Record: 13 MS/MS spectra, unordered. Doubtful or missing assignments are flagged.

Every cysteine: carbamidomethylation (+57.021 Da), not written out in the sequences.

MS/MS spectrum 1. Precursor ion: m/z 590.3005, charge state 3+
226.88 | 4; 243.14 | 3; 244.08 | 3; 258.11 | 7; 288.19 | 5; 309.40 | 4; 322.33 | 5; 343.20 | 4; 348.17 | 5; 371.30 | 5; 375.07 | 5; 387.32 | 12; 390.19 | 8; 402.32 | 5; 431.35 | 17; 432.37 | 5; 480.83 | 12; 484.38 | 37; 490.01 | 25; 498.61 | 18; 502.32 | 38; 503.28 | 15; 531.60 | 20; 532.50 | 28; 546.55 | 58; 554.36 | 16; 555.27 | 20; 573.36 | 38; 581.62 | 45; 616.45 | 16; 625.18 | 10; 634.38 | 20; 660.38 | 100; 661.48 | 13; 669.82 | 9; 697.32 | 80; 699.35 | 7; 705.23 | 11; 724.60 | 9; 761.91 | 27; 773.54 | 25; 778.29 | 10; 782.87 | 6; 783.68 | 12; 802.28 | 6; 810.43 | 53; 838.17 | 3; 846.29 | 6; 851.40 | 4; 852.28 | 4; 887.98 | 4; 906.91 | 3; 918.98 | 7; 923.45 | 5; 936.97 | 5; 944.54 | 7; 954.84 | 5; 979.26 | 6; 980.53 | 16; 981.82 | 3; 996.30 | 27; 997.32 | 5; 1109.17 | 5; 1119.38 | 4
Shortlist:
1) VFDKDGNGYISAAE[+14.0157]LR (confidence 90%)
Annotated peaks: y2 = 288.19; y7++ = 387.32; y3 = 431.35; y3 iso1 = 432.37; b9-H2O++ or b4 = 490.01; b9++ = 498.61; y4 = 502.32; y4 iso1 = 503.28; b10-H2O++ = 546.55; y10++ = 554.36; b10++ or y5-H2O = 555.27; y5 = 573.36; b12++ or a6 = 634.38; y6 = 660.38; y6 iso1 = 661.48; b13++ = 669.82; y14++ = 761.91; y7 = 773.54; b9 = 996.30; b9 iso1 = 997.32

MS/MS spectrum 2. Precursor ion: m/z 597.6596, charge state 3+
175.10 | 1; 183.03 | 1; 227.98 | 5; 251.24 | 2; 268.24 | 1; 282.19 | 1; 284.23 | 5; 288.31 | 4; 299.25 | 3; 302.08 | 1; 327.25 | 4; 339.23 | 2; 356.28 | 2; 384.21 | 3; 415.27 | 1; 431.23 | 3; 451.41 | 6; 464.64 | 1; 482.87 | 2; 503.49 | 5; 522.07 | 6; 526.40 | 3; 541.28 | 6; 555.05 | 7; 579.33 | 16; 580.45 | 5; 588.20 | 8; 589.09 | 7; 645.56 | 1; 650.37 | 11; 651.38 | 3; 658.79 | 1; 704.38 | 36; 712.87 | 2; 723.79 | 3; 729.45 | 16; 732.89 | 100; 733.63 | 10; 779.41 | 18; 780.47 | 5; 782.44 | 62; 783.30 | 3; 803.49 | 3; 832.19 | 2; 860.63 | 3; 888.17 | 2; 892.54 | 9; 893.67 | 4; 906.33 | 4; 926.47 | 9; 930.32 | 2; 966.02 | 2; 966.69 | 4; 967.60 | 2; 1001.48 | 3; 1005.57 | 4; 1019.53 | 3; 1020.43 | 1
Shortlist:
1) AGVVGPELHE[+14.0157]QLLSAEK (confidence 15%)
2) AGVVGPELHEQLLSAE[+14.0157]K (confidence 15%)
3) AGVVGPE[+14.0157]LHEQLLSAEK (confidence 10%)
4) another sequence or form (confidence 60%)
Annotated peaks, assuming the first: b3 = 227.98; b4 = 327.25; b5 = 384.21; y12++ = 704.38; y13++ = 732.89; y14++ = 782.44; y15++ = 832.19

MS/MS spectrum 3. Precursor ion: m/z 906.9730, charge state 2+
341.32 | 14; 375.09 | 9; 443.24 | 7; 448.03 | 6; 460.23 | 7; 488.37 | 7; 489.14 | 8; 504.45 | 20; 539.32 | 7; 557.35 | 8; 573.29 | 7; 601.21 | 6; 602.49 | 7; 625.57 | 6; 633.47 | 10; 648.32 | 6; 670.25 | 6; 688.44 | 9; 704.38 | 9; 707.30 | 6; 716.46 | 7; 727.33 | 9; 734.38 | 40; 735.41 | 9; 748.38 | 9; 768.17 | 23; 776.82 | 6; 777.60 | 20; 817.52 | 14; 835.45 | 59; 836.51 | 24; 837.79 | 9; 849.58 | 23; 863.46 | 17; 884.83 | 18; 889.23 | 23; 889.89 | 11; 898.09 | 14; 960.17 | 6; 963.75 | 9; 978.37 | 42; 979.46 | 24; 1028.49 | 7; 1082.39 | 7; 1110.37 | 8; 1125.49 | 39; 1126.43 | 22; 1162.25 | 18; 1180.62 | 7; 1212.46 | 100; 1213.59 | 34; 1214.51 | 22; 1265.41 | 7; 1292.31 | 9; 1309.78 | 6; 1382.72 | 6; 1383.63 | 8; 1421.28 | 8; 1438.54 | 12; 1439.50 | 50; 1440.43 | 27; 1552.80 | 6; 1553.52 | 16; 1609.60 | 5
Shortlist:
1) LFIGGLSFE[+14.0157]TTEESLR (confidence 70%)
2) another sequence or form (confidence 30%)
Annotated peaks: y3 = 375.09; a5 = 460.23; b5 = 488.37; y4 = 504.45; a6 = 573.29; b6 = 601.21; y5 = 633.47; b7-H2O = 670.25; b7 = 688.44; y6-H2O = 716.46; y6 = 734.38; y6 iso1 = 735.41; y14++ = 776.82; b8-H2O or y7-H2O = 817.52; y7 or b8 = 835.45; prec-H2O++ = 898.09; y8 = 978.37; y8 iso1 = 979.46; y9 = 1125.49; y9 iso1 = 1126.43; b11 = 1180.62; y10 = 1212.46; y10 iso1 = 1213.59; b12 = 1309.78; y12 = 1382.72; b13 = 1438.54; y13 = 1439.50; y13 iso1 = 1440.43; y14 = 1552.80

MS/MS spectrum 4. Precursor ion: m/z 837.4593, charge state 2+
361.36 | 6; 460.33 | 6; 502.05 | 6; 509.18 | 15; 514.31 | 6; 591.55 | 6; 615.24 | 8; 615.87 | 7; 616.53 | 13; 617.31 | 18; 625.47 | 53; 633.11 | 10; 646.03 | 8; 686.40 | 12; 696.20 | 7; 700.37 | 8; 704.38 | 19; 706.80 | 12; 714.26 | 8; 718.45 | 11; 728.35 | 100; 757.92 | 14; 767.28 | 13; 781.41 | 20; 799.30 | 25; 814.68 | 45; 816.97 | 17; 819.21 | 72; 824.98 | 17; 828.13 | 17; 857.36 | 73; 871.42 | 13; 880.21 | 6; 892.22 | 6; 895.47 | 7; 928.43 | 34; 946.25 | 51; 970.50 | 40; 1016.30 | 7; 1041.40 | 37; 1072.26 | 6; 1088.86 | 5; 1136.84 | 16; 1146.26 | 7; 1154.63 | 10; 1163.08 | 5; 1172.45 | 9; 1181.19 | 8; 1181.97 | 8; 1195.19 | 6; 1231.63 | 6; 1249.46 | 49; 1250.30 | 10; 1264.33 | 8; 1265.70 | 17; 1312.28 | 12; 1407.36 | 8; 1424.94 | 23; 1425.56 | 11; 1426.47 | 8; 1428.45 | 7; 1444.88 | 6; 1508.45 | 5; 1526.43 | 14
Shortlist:
1) ATSFLLALEPELE[+14.0157]AR (confidence 70%)
2) ATSFLLALEPE[+14.0157]LEAR (confidence 15%)
3) another sequence or form (confidence 15%)
Annotated peaks, assuming the first: b6-H2O = 615.24; y11-H2O++ = 625.47; b7-H2O = 686.40; b7 = 704.38; y6 = 728.35; y7 = 857.36; b9-H2O = 928.43; y8 = 970.50; y9 = 1041.40; y10 = 1154.63; b11 = 1172.45

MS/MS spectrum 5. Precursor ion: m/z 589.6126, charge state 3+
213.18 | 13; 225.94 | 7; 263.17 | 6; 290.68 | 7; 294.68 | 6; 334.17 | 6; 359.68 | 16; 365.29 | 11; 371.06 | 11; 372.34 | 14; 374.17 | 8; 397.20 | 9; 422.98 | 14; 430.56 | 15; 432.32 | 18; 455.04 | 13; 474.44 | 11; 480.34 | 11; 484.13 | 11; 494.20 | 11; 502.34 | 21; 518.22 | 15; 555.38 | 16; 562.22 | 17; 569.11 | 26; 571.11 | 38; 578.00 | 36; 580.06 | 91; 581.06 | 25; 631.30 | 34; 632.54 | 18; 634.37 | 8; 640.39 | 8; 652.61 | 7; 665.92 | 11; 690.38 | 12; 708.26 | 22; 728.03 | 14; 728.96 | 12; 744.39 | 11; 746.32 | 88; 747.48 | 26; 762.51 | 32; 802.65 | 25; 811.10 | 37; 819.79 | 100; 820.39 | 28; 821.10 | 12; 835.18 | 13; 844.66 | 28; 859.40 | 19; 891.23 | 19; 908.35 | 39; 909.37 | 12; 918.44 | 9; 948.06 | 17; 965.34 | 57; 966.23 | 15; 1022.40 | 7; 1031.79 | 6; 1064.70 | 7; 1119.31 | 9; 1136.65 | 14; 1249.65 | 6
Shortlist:
1) KDDE[+14.0157]ENYLDLFSHK (confidence 45%)
2) KDDEE[+14.0157]NYLDLFSHK (confidence 35%)
3) KDD[+14.0157]EENYLDLFSHK (confidence 10%)
Annotated peaks, assuming the first: y3 = 371.06; y7++ = 430.56; b7++ = 455.04; b4-H2O = 484.13; b8-H2O++ or b4 = 502.34; y4 = 518.22; y9++ or b9++ = 569.11; y5 = 631.30; y6 = 746.32; y6 iso1 = 747.48; y12++ = 762.51; b13++ = 811.10; y13++ = 819.79; y7 = 859.40; b7 = 908.35; b7 iso1 = 909.37; y8 = 1022.40; y9 = 1136.65; b10 = 1249.65

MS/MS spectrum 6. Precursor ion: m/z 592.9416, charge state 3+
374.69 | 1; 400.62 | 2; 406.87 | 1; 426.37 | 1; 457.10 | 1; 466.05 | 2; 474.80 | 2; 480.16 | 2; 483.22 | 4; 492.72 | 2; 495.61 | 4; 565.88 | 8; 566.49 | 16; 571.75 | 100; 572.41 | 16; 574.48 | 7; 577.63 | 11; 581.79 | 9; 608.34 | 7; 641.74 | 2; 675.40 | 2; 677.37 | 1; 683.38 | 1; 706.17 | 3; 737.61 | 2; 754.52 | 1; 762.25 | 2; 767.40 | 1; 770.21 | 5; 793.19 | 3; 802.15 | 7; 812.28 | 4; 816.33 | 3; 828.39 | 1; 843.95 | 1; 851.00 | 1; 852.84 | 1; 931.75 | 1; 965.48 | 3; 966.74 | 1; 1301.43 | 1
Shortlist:
1) RM[+15.9949]EELHNQEM[+31.9898]QKR (confidence 85%)
2) another sequence or form (confidence 15%)
Annotated peaks: y7++ = 483.22; y9++ = 608.34; b6 = 812.28; y7 = 965.48

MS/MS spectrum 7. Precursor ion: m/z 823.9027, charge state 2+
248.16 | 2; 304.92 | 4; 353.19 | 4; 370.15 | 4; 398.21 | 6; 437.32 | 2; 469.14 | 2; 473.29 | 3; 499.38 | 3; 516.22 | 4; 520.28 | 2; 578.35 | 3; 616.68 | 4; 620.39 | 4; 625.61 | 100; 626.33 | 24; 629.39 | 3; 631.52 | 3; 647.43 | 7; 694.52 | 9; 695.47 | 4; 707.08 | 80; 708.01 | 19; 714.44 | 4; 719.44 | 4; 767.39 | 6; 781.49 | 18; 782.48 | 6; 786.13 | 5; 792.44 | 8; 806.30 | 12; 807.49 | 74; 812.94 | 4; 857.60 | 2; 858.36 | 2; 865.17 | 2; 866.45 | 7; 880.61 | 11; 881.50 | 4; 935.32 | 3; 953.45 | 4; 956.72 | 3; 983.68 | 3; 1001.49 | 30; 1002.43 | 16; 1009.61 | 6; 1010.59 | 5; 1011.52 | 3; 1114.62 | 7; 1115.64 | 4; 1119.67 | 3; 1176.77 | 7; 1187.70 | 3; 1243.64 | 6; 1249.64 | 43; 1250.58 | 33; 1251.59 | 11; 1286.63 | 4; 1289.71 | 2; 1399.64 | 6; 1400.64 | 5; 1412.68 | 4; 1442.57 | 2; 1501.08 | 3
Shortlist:
1) SFYPE[+14.0157]EVSSM[+15.9949]VLTK (confidence 85%)
2) another sequence or form (confidence 15%)
Annotated peaks: y2 = 248.16; a3 = 370.15; b3 = 398.21; b5-H2O = 620.39; y11++ = 625.61; y6 = 694.52; y6 iso1 = 695.47; y12++ = 707.08; b6 = 767.39; y7 = 781.49; y7 iso1 = 782.48; b7 = 866.45; y8 = 880.61; y8 iso1 = 881.50; b8 = 953.45; y9 = 1009.61; y9 iso1 = 1010.59; b10 = 1187.70; y11 = 1249.64; y11 iso1 = 1250.58; b11 = 1286.63; b12 = 1399.64; b12 iso1 = 1400.64; y12 = 1412.68

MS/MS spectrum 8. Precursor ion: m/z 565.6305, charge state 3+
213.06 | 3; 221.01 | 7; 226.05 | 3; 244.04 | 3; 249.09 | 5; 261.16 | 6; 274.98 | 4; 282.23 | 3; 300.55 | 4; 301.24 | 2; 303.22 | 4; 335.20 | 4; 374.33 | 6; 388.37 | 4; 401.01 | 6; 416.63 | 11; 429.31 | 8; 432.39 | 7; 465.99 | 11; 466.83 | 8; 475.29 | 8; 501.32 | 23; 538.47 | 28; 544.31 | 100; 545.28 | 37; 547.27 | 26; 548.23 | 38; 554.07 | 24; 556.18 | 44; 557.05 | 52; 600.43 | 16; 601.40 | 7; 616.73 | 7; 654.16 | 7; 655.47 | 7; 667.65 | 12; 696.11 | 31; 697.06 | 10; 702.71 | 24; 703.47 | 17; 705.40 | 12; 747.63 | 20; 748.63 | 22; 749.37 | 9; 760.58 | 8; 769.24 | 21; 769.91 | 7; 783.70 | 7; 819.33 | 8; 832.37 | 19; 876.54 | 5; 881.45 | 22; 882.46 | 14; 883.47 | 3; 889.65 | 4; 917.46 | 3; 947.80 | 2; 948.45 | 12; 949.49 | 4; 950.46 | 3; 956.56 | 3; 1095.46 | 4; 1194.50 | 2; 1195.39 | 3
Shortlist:
1) [+42.0106]-RTEM[+15.9949]ENEFVLIKK (confidence 75%)
2) another sequence or form (confidence 25%)
Annotated peaks: b2-H2O = 282.23; y3 = 388.37; b3 = 429.31; b7-H2O++ or y11+++ = 465.99; y4 = 501.32; b8++ = 548.23; y5 = 600.43; y5 iso1 = 601.40; b5 = 705.40; y6 = 747.63; y12++ = 749.37; b6 = 819.33; y7 = 876.54; b7 = 948.45; b7 iso1 = 949.49; b8 = 1095.46; b9 = 1194.50

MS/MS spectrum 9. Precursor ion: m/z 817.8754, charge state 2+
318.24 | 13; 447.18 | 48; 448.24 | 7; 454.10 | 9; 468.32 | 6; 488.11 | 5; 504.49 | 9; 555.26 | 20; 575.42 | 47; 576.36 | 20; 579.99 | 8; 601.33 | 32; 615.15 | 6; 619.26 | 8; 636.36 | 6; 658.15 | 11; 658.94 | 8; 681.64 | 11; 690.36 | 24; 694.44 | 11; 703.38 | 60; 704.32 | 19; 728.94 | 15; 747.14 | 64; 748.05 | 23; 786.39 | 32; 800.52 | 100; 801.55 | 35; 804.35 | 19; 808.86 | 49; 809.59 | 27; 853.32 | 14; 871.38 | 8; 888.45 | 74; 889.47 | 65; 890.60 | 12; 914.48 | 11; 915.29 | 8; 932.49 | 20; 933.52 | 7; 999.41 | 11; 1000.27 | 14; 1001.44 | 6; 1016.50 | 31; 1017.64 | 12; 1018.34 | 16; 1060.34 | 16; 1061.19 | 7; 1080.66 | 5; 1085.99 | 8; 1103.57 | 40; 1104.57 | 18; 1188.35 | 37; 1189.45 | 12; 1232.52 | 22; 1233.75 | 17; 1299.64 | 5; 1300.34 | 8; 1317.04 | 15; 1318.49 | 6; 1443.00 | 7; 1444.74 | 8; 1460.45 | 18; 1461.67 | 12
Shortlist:
1) AALM[+15.9949]ESQGQQQEE[+14.0157]R (confidence 85%)
2) AALM[+15.9949]ESQGQQQE[+14.0157]ER (confidence 5%)
Annotated peaks, assuming the first: y2 = 318.24; y3 = 447.18; y3 iso1 = 448.24; y4 = 575.42; y4 iso1 = 576.36; b6-H2O = 601.33; b6 = 619.26; y11++ = 690.36; y5 = 703.38; y5 iso1 = 704.32; y12++ or b7 = 747.14; b8-H2O = 786.39; b8 = 804.35; prec-H2O++ = 808.86; y7-NH3 = 871.38; y7 = 888.45; b9-H2O = 914.48; b9 = 932.49; b9 iso1 = 933.52; y8-NH3 = 999.41; y8 = 1016.50; y8 iso1 = 1017.64; b10 = 1060.34; b10 iso1 = 1061.19; y9 = 1103.57; y9 iso1 = 1104.57; b11 = 1188.35; b11 iso1 = 1189.45; y10 = 1232.52; b12-H2O = 1299.64; b13 = 1460.45

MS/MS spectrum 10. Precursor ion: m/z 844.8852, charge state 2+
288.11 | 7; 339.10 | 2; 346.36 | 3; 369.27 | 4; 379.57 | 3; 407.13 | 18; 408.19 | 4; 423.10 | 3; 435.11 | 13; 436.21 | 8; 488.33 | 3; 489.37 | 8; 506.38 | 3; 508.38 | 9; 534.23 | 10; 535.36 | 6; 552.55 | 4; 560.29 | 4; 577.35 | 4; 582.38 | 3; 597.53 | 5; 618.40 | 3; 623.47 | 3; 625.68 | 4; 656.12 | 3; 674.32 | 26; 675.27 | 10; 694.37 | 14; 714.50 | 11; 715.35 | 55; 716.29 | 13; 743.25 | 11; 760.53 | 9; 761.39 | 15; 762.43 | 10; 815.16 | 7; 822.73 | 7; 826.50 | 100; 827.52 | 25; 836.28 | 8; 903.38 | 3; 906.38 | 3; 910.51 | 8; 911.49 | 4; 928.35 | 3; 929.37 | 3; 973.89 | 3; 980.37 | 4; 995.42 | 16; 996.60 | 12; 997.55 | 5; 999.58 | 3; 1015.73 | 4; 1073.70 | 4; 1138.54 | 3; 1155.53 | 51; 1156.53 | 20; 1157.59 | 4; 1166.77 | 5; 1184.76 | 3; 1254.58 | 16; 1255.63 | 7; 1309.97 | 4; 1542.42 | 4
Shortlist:
1) [+26.0157]-GFGFVCFSSPEEATK (confidence 90%)
Annotated peaks: b3 = 288.11; a4 = 407.13; b4 = 435.11; a5 = 506.38; b5 = 534.23; y5-NH3 = 560.29; y5 = 577.35; y6 = 674.32; y6 iso1 = 675.27; b6 = 694.37; y7 = 761.39; b8-H2O = 910.51; b8-H2O iso1 = 911.49; b8 = 928.35; y9 = 995.42; y9 iso1 = 996.60; y10-NH3 = 1138.54; y10 = 1155.53; y10 iso1 = 1156.53; y11 = 1254.58; y11 iso1 = 1255.63

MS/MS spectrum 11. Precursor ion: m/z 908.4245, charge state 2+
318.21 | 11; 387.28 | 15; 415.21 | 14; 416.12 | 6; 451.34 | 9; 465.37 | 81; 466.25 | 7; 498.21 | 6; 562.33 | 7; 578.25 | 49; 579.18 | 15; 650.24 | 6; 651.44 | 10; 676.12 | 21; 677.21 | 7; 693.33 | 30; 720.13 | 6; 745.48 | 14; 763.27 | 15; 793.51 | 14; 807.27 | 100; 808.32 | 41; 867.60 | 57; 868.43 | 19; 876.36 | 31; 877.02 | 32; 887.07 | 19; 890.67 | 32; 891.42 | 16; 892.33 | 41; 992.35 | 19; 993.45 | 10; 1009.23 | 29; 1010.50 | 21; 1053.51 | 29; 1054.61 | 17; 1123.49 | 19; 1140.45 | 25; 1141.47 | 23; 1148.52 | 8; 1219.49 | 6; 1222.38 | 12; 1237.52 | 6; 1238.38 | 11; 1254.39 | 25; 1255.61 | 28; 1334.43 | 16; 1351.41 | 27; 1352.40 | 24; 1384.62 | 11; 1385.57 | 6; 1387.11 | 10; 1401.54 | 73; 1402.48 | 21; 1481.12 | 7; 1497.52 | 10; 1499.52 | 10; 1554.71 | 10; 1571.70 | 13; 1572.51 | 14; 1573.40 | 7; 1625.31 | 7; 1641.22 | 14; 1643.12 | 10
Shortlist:
1) [+42.0106]-AMGIM[+15.9949]NSFLNDIFER (confidence 50%)
2) [+42.0106]-AM[+15.9949]GIMNSFLNDIFER (confidence 35%)
Annotated peaks, assuming the first: b4 = 415.21; y3 = 451.34; b6 = 676.12; b6 iso1 = 677.21; b7 = 763.27; y6 = 793.51; b8-H2O = 892.33; y8 = 1053.51; y8 iso1 = 1054.61; y9-NH3 = 1123.49; y9 = 1140.45; y10-NH3 = 1237.52; y10 = 1254.39; y11 = 1401.54; y11 iso1 = 1402.48; y12-NH3 = 1497.52; y13-NH3 = 1554.71; y13 = 1571.70; y13 iso1 = 1572.51

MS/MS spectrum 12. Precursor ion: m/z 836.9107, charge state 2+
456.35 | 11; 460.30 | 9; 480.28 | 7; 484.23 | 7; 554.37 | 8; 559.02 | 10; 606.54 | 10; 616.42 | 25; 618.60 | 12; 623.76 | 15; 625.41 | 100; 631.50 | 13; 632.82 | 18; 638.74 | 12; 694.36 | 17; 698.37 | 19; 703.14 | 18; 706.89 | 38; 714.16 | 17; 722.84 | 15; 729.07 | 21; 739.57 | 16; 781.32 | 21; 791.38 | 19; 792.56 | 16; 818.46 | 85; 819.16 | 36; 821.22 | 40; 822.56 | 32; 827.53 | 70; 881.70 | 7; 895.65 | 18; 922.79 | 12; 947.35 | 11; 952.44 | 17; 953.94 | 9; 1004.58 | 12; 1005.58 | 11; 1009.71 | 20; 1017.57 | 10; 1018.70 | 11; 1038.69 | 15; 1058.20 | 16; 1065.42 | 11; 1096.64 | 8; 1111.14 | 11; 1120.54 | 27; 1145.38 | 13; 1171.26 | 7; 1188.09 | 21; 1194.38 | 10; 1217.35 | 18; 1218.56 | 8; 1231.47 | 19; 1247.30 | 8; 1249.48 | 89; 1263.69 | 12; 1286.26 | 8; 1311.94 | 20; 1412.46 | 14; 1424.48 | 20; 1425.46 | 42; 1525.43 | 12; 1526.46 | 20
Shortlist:
1) [+42.0106]-AFYPEEISSM[+15.9949]VLTK (confidence 85%)
2) another sequence or form (confidence 15%)
Annotated peaks: y4 = 460.30; y11++ = 625.41; y6 = 694.36; y12++ = 706.89; y7 = 781.32; prec-H2O++ = 827.53; y11-H2O = 1231.47; y11 = 1249.48; y12 = 1412.46; b12 = 1425.46; b13 = 1526.46

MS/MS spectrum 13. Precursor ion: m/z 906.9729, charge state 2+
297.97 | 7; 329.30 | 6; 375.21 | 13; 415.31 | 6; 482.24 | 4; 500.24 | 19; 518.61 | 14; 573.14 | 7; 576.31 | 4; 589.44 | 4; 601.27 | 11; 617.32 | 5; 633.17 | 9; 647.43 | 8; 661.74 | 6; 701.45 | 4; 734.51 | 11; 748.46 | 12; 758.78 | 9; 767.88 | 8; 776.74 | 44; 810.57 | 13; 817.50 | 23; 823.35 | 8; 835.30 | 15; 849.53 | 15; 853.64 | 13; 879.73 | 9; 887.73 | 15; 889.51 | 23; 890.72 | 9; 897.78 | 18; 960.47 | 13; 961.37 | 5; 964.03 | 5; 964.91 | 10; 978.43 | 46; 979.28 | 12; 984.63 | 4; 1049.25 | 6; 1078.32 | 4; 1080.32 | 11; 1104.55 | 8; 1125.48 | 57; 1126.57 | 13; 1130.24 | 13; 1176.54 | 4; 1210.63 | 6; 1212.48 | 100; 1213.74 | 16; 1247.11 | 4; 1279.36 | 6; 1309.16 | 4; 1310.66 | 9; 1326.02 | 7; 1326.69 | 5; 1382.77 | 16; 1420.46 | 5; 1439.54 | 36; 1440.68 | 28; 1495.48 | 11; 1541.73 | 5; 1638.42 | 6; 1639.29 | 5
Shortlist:
1) LFIGGLSFETTD[+14.0157]E[+14.0157]SLR (confidence 80%)
2) another sequence or form (confidence 20%)
Annotated peaks: y3 = 375.21; y4-H2O = 500.24; a6 = 573.14; b6 = 601.27; y5 = 647.43; y6 = 748.46; y14-H2O++ = 767.88; y14++ = 776.74; b8-H2O = 817.50; b8 = 835.30; y7 = 849.53; prec-H2O++ = 897.78; y8-H2O = 960.47; y8 = 978.43; y8 iso1 = 979.28; y9 = 1125.48; y9 iso1 = 1126.57; y10 = 1212.48; y12 = 1382.77; b13-H2O = 1420.46; y13 = 1439.54; y13 iso1 = 1440.68

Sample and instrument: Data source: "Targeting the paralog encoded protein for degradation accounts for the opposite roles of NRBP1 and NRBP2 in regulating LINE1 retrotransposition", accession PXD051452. Sample from Homo sapiens. Proteins were digested with trypsin. Fragment masses are of low resolution, good to about 0.5 m/z.